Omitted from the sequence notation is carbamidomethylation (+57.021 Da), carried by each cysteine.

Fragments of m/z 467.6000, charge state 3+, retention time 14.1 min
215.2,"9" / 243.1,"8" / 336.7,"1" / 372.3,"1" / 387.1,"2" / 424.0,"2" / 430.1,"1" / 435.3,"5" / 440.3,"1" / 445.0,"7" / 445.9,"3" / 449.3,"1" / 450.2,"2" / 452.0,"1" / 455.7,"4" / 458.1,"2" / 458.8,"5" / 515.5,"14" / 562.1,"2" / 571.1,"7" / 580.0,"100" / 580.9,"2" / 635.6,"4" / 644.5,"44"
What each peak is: 562.1 [y5] | 515.5 [y9++] | 580.0 [y10++] | 644.5 [y11++] | 243.1 [b2] | 215.2 [a2]
Putative peptide: IQ[Deamidated]ETRPLSATKR - 0.90
Modifications: deamidation on Q2 | Chemical formula: C59H105N19O20 | Backbone bonds with an ion: 4 of 11 | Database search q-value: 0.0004 | Species: Staphylococcus aureus

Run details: The sample was obtained from Staphylococcus aureus subsp. aureus str. Newman. Sample details: strain: Newman; material: cells; medium: chemically defined medium without methionine; treatment: methionine addition after methionine deprivation; dose: 10 mM methionine; time: 60 min after methionine addition; method: Orbitrap Elite, label-free. Digestion enzyme: trypsin. Peptides were fragmented with CID. Fragment masses are of low resolution, good to about 0.5 m/z.